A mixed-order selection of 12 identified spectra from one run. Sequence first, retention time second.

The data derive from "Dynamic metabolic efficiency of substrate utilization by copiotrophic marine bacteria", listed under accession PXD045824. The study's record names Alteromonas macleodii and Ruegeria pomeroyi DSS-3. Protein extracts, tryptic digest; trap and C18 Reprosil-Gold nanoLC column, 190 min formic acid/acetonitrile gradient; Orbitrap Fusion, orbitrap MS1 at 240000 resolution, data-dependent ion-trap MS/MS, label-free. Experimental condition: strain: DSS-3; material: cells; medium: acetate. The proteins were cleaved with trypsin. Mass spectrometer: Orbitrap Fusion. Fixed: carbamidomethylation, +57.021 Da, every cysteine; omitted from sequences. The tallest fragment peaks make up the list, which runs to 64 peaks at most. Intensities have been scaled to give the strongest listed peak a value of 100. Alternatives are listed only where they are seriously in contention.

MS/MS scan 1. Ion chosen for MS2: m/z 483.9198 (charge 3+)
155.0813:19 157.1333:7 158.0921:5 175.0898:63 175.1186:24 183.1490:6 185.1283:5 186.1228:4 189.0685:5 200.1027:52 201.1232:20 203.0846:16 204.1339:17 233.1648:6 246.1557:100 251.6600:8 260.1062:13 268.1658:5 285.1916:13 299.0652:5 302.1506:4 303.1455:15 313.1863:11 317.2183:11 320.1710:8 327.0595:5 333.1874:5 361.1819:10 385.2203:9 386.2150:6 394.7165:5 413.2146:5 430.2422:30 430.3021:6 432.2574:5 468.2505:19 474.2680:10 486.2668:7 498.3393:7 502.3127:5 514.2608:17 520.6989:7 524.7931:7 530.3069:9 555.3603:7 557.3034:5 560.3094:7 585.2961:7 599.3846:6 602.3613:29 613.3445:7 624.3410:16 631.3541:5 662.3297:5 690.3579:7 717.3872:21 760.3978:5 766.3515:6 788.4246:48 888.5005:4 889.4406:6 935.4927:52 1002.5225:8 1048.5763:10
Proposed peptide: AMGAALFADKIDAR [confident]
Interpreted peaks: y1 at 175.1186, y2 at 246.1557, y3 at 361.1819, y4 at 474.2680, y5 at 602.3613, y6 at 717.3872, y7 at 788.4246, y7 2+ at 394.7165, y8 at 935.4927, y8 2+ at 468.2505, y9 at 1048.5763, y9 2+ at 524.7931, y10 2+ at 560.3094, y12 2+ at 624.3410, b2 at 203.0846, b3 at 260.1062, b7 at 662.3297, y1-NH3 at 158.0921, a2 at 175.0898, internal AL-CO at 157.1333, internal AL at 185.1283, internal MG at 189.0685, internal GAA at 200.1027, internal GAAL at 313.1863
Recorded at 85.6 min

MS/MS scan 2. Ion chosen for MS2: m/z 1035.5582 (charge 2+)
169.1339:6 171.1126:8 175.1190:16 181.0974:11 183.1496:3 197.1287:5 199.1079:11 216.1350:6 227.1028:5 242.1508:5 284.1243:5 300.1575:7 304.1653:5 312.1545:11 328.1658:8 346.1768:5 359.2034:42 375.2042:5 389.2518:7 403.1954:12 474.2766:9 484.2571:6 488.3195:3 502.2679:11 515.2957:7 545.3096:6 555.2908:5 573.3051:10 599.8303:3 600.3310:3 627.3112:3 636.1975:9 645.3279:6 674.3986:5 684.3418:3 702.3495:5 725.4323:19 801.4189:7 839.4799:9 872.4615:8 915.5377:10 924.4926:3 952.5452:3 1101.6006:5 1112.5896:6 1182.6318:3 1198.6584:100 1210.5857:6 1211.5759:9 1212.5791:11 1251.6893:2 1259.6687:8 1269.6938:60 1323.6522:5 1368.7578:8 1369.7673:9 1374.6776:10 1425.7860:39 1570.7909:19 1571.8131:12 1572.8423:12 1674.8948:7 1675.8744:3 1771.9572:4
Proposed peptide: LGEPTFGVAPGEGALWVTLR [confident]
Interpreted peaks: y1 at 175.1190, y3 at 389.2518, y4 at 488.3195, y5 at 674.3986, y8 at 915.5377, y10 at 1101.6006, y11 at 1198.6584, y11 2+ at 599.8303, y12 at 1269.6938, y13 at 1368.7578, y14 at 1425.7860, y15 at 1572.8423, b2 at 171.1126, b3 at 300.1575, b6 at 645.3279, b7 at 702.3495, b8 at 801.4189, b9 at 872.4615, b13 at 1212.5791, y12-H2O at 1251.6893, b6-H2O at 627.3112, b7-H2O at 684.3418, internal PT-H2O at 181.0974, internal PT at 199.1079, internal EP at 227.1028, internal GAL at 242.1508, internal GEP at 284.1243, internal FGV at 304.1653, internal PTF-H2O at 328.1658, internal PTF at 346.1768, internal FGVA at 375.2042, internal PTFG at 403.1954, internal PTFGV at 502.2679, internal PTFGVA at 573.3051, y11 2+ 13C at 600.3310, y13 13C at 1369.7673
Recorded at 127.8 min

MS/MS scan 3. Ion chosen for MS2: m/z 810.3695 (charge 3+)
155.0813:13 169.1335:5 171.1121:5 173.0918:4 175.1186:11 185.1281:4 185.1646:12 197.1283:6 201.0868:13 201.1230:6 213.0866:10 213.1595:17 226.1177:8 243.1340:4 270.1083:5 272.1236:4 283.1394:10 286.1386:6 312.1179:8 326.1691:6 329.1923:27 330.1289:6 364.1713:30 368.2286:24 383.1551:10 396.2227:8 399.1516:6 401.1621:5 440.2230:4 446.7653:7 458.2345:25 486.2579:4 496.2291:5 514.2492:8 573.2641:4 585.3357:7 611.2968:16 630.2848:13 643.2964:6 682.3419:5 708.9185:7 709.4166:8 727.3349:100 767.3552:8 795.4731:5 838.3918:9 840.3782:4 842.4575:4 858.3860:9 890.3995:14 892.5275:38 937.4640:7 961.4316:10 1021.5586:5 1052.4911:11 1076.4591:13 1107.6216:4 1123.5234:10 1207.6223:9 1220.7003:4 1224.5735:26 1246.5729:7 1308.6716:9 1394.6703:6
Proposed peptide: EAEALESQPDLGLDAYPGDEPGR [fairly confident]
Interpreted peaks: y1 at 175.1186, y3 at 329.1923, y4 at 458.2345, y5 at 573.2641, y6 at 630.2848, y7 at 727.3349, y7 2+ at 364.1713, y8 at 890.3995, y9 at 961.4316, y10 at 1076.4591, y12 at 1246.5729, y22 3+ at 767.3552, b2 at 201.0868, b3 at 330.1289, b4 at 401.1621, b5 at 514.2492, b6 at 643.2964, b8 at 858.3860, y4-H2O at 440.2230, b3-H2O at 312.1179, b4-H2O at 383.1551, b8-H2O at 840.3782, a2 at 173.0918, a5 at 486.2579, internal PG at 155.0813, internal LG at 171.1121, internal AL at 185.1281, internal PD at 213.0866, internal QP at 226.1177, internal LE at 243.1340, internal PGD at 270.1083, internal AEA at 272.1236, internal DLG at 286.1386, internal PDL at 326.1691, internal PGDE at 399.1516
Recorded at 93.0 min

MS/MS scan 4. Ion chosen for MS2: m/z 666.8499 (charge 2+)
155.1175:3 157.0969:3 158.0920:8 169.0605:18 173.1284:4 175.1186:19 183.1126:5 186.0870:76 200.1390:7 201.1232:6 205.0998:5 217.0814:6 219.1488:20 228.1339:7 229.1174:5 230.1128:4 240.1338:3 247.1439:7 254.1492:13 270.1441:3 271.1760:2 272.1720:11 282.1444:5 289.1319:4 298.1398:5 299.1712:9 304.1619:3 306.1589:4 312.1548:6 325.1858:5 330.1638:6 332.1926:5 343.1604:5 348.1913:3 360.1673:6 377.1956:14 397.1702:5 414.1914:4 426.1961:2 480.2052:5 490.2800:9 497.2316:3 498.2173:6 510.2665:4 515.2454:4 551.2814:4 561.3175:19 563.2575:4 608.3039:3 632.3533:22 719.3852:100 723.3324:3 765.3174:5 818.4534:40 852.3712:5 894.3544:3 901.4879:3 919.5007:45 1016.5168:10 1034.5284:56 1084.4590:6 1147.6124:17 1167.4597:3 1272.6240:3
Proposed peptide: ANLDTVSAAIAMR [confident]
Interpreted peaks: y1 at 175.1186, y2 at 306.1589, y3 at 377.1956, y4 at 490.2800, y5 at 561.3175, y6 at 632.3533, y7 at 719.3852, y8 at 818.4534, y9 at 919.5007, y10 at 1034.5284, y11 at 1147.6124, b2 at 186.0870, b3 at 299.1712, b5 at 515.2454, y2-NH3 at 289.1319, y3-NH3 at 360.1673, y9-H2O at 901.4879, y10-H2O at 1016.5168, b2-NH3 at 169.0605, b3-NH3 at 282.1444, b4-NH3 at 397.1702, b5-H2O at 497.2316, b5-NH3 at 498.2173, a2 at 158.0920, a3 at 271.1760, internal TV-CO at 173.1284, internal TV-H2O at 183.1126, internal NL-CO at 200.1390, internal TV at 201.1232, internal DT at 217.0814, internal NL at 228.1339, internal LD at 229.1174, internal SAA at 230.1128, internal LDT-H2O at 312.1548, internal LDT at 330.1638, internal NLD at 343.1604
Further peaks fit a co-eluting peptide: FVTMEDFENAK, 2+, precursor 665.80. Ions: b2 at 247.1439, y3 at 332.1926, b3 at 348.1913, y5 at 608.3039, y6 at 723.3324, y7 at 852.3712, y9 at 1084.4590
Recorded at 90.5 min

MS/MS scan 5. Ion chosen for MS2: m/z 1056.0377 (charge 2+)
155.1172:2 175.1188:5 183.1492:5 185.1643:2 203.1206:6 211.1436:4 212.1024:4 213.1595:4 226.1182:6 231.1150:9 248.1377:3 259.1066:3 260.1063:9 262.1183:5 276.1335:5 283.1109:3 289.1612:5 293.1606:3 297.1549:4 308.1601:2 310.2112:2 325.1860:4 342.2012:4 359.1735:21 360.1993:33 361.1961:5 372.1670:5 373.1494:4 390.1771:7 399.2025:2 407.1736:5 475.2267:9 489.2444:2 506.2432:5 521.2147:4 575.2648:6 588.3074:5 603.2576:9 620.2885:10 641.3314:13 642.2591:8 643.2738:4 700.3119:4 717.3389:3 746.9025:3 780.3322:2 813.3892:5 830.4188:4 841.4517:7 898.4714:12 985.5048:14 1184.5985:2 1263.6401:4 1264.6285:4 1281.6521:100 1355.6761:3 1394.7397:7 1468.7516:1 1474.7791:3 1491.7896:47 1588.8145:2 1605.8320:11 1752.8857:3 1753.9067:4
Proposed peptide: VMQFNPLPQASGPGVIDAGGR [confident]
Interpreted peaks: y1 at 175.1188, y3 at 289.1612, y4 at 360.1993, y5 at 475.2267, y6 at 588.3074, y9 at 841.4517, y10 at 898.4714, y11 at 985.5048, y13 at 1184.5985, y14 at 1281.6521, y14 2+ at 641.3314, y15 at 1394.7397, y16 at 1491.7896, y17 at 1605.8320, y18 at 1752.8857, b2 at 231.1150, b3 at 359.1735, b4 at 506.2432, b5 at 620.2885, b6 at 717.3389, b7 at 830.4188, y14-H2O at 1263.6401, y14-NH3 at 1264.6285, y17-NH3 at 1588.8145, b5-NH3 at 603.2576, b6-NH3 at 700.3119, b7-NH3 at 813.3892, a2 at 203.1206, internal PL-CO at 183.1492, internal VI-CO at 185.1643, internal PL at 211.1436, internal NP at 212.1024, internal VI at 213.1595, internal PQ at 226.1182, internal QF-CO at 248.1377, internal MQ at 260.1063, internal FN at 262.1183, internal QF at 276.1335, internal PQA at 297.1549, internal NPL at 325.1860, internal QFN at 390.1771, internal MQF at 407.1736, internal MQFN at 521.2147
Recorded at 100.9 min

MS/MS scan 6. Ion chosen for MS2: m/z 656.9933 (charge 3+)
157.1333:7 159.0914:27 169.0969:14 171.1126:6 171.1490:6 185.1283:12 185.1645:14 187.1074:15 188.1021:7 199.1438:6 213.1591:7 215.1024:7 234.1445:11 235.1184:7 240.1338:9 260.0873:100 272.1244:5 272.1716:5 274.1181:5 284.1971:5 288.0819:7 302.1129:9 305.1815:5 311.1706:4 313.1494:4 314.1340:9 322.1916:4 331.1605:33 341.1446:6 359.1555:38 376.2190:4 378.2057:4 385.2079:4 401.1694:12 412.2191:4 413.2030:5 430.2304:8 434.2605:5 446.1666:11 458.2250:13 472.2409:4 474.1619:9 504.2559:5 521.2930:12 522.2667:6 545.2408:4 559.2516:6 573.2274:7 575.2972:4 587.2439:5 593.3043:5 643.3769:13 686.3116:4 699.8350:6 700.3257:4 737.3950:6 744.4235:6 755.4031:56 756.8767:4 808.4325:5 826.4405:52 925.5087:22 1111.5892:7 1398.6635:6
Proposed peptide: SGDVVLGDDWVAPHSTVSK [confident]
Interpreted peaks: y2 at 234.1445, y4 at 434.2605, y5 at 521.2930, y7 at 755.4031, y7 2+ at 378.2057, y8 at 826.4405, y9 at 925.5087, y10 at 1111.5892, y13 at 1398.6635, y13 2+ at 699.8350, b3 at 260.0873, b4 at 359.1555, b5 at 458.2250, y7-H2O at 737.3950, y8-H2O at 808.4325, b4-H2O at 341.1446, a4 at 331.1605, a5 at 430.2304, internal AP at 169.0969, internal LG at 171.1126, internal VV-CO at 171.1490, internal VL-CO at 185.1645, internal VS at 187.1074, internal VV at 199.1438, internal VL at 213.1591, internal DV at 215.1024, internal PH at 235.1184, internal GDV at 272.1244, internal DW-CO at 274.1181, internal GDD at 288.0819, internal DW at 302.1129, internal VLGD at 385.2079, internal LGDD at 401.1694, internal GDDW at 474.1619, internal PHSTV at 522.2667, immonium W at 159.0914
Recorded at 84.0 min

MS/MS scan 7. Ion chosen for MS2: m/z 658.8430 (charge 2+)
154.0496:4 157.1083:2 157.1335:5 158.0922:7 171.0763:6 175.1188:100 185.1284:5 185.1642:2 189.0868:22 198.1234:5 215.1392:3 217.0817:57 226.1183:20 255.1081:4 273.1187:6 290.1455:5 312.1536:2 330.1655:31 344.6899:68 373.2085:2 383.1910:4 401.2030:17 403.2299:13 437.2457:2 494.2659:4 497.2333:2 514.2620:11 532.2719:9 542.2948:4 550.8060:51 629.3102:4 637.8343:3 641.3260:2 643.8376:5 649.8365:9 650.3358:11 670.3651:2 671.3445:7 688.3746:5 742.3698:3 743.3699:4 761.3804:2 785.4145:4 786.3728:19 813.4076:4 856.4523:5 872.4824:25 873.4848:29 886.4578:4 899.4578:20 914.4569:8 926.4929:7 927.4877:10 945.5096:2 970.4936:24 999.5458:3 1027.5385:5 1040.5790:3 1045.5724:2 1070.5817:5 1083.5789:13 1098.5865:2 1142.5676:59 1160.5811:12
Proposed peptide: SELAIDREIDR [confident]
Interpreted peaks: y1 at 175.1188, y2 at 290.1455, y3 at 403.2299, y4 at 532.2719, y5 at 688.3746, y5 2+ at 344.6899, y8 2+ at 494.2659, y9 2+ at 550.8060, b2 at 217.0817, b3 at 330.1655, b4 at 401.2030, b6 at 629.3102, b7 at 785.4145, b8 at 914.4569, b9 at 1027.5385, b10 at 1142.5676, y1-H2O at 157.1083, y1-NH3 at 158.0922, y2-NH3 at 273.1187, y4-H2O at 514.2620, y5-H2O at 670.3651, y5-NH3 at 671.3445, y6-NH3 at 786.3728, y7-NH3 at 899.4578, y8-NH3 at 970.4936, y9-NH3 at 1083.5789, y9-NH3 2+ at 542.2948, b3-H2O at 312.1536, b4-H2O at 383.1910, a2 at 189.0868, a4 at 373.2085, a8 at 886.4578, a9 at 999.5458, precursor-H2O 2+ at 649.8365, precursor-NH3 2+ at 650.3358, internal LA-CO at 157.1335, internal LA at 185.1284
Recorded at 64.7 min

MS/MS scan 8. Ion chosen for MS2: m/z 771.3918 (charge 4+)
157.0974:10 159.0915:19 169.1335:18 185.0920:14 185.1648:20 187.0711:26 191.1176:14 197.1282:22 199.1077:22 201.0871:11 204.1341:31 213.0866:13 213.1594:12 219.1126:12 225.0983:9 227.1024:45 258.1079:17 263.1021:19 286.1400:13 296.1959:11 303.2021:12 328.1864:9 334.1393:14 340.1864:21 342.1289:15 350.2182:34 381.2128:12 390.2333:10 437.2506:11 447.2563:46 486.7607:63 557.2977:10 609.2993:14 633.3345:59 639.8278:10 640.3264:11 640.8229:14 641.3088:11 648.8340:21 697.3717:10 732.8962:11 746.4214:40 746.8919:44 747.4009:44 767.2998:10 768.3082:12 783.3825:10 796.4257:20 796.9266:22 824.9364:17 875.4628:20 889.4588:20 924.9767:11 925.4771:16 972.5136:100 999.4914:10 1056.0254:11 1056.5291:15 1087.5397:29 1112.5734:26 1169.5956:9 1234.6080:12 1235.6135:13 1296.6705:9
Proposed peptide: IVHSGDFKLDPSPVVGEAFDPELWGSVGK [confident]
Interpreted peaks: y2 at 204.1341, y3 at 303.2021, y4 at 390.2333, y5 at 447.2563, y6 at 633.3345, y7 at 746.4214, y8 at 875.4628, y9 at 972.5136, y9 2+ at 486.7607, y10 at 1087.5397, y11 at 1234.6080, b2 at 213.1594, b3 at 350.2182, b4 at 437.2506, b6 at 609.2993, b10 at 1112.5734, b12 2+ at 648.8340, b14 2+ at 746.8919, b15 2+ at 796.4257, b16 2+ at 824.9364, b17 2+ at 889.4588, b18 2+ at 924.9767, b20 2+ at 1056.0254, b12-H2O 2+ at 639.8278, a2 at 185.1648, internal VG at 157.0974, internal PV-CO at 169.1335, internal PS at 185.0920, internal GE at 187.0711, internal AF-CO at 191.1176, internal PV at 197.1282, internal PE-CO at 199.1077, internal EA at 201.0871, internal DP at 213.0866, internal AF at 219.1126, internal HS at 225.0983, internal PE at 227.1024, internal GEA at 258.1079, internal DF at 263.1021, internal VGE at 286.1400, internal PVV at 296.1959, internal AFD at 334.1393, internal PEL at 340.1864, internal DPE at 342.1289, internal PSPV at 381.2128, immonium W at 159.0915, b12-H2O 2+ 13C at 640.3264, b12-H2O 2+ 13C2 at 640.8229, b15 2+ 13C at 796.9266, b18 2+ 13C at 925.4771, b20 2+ 13C at 1056.5291, y11 13C at 1235.6135
Recorded at 123.6 min

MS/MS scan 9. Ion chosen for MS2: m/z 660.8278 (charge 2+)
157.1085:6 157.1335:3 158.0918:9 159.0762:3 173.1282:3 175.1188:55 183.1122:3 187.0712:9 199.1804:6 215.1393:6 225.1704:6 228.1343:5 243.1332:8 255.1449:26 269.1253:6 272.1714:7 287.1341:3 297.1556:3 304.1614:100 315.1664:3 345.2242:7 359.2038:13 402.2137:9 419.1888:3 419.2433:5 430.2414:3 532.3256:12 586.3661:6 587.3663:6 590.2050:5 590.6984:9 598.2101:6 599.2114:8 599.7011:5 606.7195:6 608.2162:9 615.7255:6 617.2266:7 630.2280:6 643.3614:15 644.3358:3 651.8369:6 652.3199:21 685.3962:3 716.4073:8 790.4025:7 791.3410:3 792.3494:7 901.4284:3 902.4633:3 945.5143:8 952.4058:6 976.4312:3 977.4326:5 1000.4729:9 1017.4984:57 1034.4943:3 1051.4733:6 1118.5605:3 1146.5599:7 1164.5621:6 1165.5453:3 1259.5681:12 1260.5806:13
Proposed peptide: RLVFAEGEDER [confident]
Interpreted peaks: y1 at 175.1188, y2 at 304.1614, y3 at 419.1888, y8 at 952.4058, y9 at 1051.4733, y10 at 1164.5621, b5 at 587.3663, b6 at 716.4073, b8 at 902.4633, b9 at 1017.4984, y1-H2O at 157.1085, y1-NH3 at 158.0918, y2-NH3 at 287.1341, b9-NH3 at 1000.4729, precursor-NH3 2+ at 652.3199, internal EG-CO at 159.0762, internal EG at 187.0712
Recorded at 57.7 min

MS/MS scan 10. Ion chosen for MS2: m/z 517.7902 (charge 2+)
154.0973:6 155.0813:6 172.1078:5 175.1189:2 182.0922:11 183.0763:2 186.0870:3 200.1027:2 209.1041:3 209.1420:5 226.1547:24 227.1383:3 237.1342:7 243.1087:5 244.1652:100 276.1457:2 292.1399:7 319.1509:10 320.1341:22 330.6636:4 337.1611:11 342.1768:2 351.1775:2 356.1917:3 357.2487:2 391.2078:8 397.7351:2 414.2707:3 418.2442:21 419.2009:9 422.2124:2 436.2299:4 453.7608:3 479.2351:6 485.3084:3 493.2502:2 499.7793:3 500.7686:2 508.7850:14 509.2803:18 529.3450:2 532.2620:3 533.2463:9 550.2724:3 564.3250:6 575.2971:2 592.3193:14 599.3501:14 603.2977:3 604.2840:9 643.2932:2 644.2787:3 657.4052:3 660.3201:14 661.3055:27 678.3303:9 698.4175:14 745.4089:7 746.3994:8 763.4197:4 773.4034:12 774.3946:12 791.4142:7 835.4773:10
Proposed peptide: QAHVNAGLPK [confident]
Interpreted peaks: y2 at 244.1652, y3 at 357.2487, y4 at 414.2707, y5 at 485.3084, y6 at 599.3501, y7 at 698.4175, y8 at 835.4773, y8 2+ at 418.2442, y9 2+ at 453.7608, b2 at 200.1027, b3 at 337.1611, b4 at 436.2299, b5 at 550.2724, b7 at 678.3303, b8 at 791.4142, y2-H2O at 226.1547, y2-NH3 at 227.1383, b2-H2O at 182.0922, b2-NH3 at 183.0763, b3-H2O at 319.1509, b3-NH3 at 320.1341, b4-NH3 at 419.2009, b5-H2O at 532.2620, b5-NH3 at 533.2463, b6-H2O at 603.2977, b6-NH3 at 604.2840, b7-H2O at 660.3201, b7-NH3 at 661.3055, b7-H2O 2+ at 330.6636, b8-H2O at 773.4034, b8-NH3 at 774.3946, a2 at 172.1078, a8 at 763.4197, precursor-H2O 2+ at 508.7850, precursor-NH3 2+ at 509.2803, internal NA at 186.0870, internal AH at 209.1041, internal HV at 237.1342, internal NAG at 243.1087, internal VNAG at 342.1768, internal HVN at 351.1775, internal NAGL at 356.1917, internal AHVN at 422.2124
Recorded at 38.5 min

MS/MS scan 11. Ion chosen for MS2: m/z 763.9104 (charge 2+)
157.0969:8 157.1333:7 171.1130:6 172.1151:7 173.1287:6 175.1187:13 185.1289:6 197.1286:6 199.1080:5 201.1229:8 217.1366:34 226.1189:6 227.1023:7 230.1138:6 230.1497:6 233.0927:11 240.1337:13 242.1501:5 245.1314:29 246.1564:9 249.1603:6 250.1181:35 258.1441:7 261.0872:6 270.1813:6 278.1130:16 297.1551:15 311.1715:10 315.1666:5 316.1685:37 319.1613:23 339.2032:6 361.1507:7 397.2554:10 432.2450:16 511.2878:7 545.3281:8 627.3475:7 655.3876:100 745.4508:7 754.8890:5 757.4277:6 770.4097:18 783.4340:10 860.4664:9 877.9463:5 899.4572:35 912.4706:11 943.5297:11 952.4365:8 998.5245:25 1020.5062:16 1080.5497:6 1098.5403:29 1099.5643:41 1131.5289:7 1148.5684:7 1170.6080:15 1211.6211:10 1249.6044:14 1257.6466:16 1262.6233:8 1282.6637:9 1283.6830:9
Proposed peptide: VGLSATVEDPQAIAR [confident]
Interpreted peaks: y1 at 175.1187, y2 at 246.1564, y6 at 655.3876, y7 at 770.4097, y8 at 899.4572, y9 at 998.5245, y10 at 1099.5643, y11 at 1170.6080, y12 at 1257.6466, b2 at 157.0969, b3 at 270.1813, b4-H2O at 339.2032, b6-H2O at 511.2878, internal GLS-H2O at 240.1337, internal GLS at 258.1441, internal PQA at 297.1551
Further peaks fit a co-eluting peptide: NYTQCDSLLIGDK, 2+, precursor 763.86. Ions: b2 at 278.1130, y3 at 319.1613, y4 at 432.2450, y5 at 545.3281, y8 at 860.4664, y9 at 1020.5062, y11 at 1249.6044
Recorded at 78.5 min

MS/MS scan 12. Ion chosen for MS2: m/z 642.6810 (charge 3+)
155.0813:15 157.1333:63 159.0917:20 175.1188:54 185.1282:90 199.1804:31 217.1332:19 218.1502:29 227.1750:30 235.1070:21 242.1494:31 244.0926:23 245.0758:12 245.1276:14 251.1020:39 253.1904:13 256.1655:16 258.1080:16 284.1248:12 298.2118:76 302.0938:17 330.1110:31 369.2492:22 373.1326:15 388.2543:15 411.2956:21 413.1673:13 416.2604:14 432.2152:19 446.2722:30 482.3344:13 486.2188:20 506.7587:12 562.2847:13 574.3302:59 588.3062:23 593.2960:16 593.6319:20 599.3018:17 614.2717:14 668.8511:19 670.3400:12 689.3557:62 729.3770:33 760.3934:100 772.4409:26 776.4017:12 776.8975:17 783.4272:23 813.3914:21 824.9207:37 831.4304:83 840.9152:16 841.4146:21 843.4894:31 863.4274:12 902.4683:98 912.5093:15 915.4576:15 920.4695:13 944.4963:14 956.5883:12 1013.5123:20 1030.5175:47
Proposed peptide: ALILAGDELQAAADQSALR [confident]
Interpreted peaks: y1 at 175.1188, y4 at 446.2722, y5 at 574.3302, y6 at 689.3557, y7 at 760.3934, y8 at 831.4304, y9 at 902.4683, y10 at 1030.5175, b2 at 185.1282, b3 at 298.2118, b4 at 411.2956, b5 at 482.3344, b8 at 783.4272, y10-H2O 2+ at 506.7587, a2 at 157.1333, internal LI-CO at 199.1804, internal LI at 227.1750, internal LQ at 242.1494, internal DQ at 244.0926, internal DE at 245.0758, internal AAD at 258.1080, internal AGDE at 373.1326, internal DELQ at 486.2188
Recorded at 107.4 min